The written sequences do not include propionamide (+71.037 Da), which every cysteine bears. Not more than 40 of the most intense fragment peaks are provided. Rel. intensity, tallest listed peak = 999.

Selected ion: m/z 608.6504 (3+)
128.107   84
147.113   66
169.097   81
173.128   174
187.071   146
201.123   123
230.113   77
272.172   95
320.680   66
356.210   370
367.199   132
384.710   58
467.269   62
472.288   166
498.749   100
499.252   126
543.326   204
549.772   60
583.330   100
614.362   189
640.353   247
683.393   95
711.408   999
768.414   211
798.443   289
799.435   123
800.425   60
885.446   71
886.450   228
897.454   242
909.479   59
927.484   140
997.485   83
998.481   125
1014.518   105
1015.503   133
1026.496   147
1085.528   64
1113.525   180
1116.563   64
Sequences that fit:
1. RGLGAGAGAGEESPAASLPR: high, 99%
Calculated monoisotopic mass: 1822.9286 Da | Matched intensity: 72% | Bond coverage: 10 of 19 | Species: Bos taurus
Assignments: y7 = 711.408 | y7(2+) = 356.210 | y8 = 798.443 | b8 = 640.353 | b11 = 897.454 | b10 = 768.414 | y5 = 543.326 | y6 = 614.362 | b13 = 1113.525 | internal-SL-28 = 173.128 | y4 = 472.288 | b12 = 1026.496 | internal-GE = 187.071 | y9 = 927.484 | internal-SL = 201.123 | b7 = 583.330 | y2 = 272.172 | internal-PA = 169.097 | internal-AAS = 230.113 | b8(2+) = 320.680 | a13 = 1085.528 | y9-18 = 909.479 | b10(2+) = 384.710

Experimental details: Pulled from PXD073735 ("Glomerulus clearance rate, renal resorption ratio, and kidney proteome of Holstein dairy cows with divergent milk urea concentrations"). Biological source: Bos taurus. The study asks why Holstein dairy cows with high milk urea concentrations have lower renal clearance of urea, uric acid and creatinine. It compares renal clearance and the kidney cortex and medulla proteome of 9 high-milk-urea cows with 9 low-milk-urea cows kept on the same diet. Conditions of this sample: strain: German Holstein; material: kidney cortex and medulla; medium: total mixed ration, 15% crude protein. Protease: trypsin. The measurements were made on Q Exactive HF.